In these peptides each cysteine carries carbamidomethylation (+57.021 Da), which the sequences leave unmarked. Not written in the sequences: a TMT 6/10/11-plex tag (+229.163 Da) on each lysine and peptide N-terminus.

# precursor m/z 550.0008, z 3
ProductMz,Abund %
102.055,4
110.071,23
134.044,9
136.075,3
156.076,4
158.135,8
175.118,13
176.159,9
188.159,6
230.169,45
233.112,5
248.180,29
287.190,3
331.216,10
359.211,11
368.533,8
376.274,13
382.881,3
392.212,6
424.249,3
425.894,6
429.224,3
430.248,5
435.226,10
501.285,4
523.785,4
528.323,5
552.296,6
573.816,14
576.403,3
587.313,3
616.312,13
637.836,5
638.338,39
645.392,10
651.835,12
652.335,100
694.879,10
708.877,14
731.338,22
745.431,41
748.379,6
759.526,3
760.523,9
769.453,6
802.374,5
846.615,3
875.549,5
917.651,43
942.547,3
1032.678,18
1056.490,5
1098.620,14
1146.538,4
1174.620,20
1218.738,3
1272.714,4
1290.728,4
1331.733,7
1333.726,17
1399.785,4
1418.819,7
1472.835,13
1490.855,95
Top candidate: EAADDALKK, confident, 99%
Modified residues: only the fixed ones
Chemical formula: C64[13C]12H129N14[15N]3O22
Error: -0.4 ppm
Intensity explained: 25%
Backbone bonds with an ion: 7 of 8
Protein match: Uncharacterized protein (NEMVEDRAFT_v1g246345, A7SNC2)
Residues: 150-158
Neutral mass: 1646.981 Da
Stretches of unproven order: L7-K8
Peak labels: 230.169 is intact tag, 917.651 is y(4), 731.338 is b(5), 1032.678 is y(5), 376.274 is y(1), 616.312 is b(4), 359.211 is b(1), 645.392 is y(8)++, 331.216 is a(1), 802.374 is b(6), 430.248 is b(2), 102.055 is Imm-E, 1272.714 is b(8), 501.285 is b(3), 1218.738 is y(7), 846.615 is y(3)

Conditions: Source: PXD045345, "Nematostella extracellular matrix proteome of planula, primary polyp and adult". This sample is of Nematostella vectensis origin. Sample conditions: material: decellularized mesoglea (extracellular matrix). Digestion enzyme: trypsin. The peptides were measured on Q Exactive.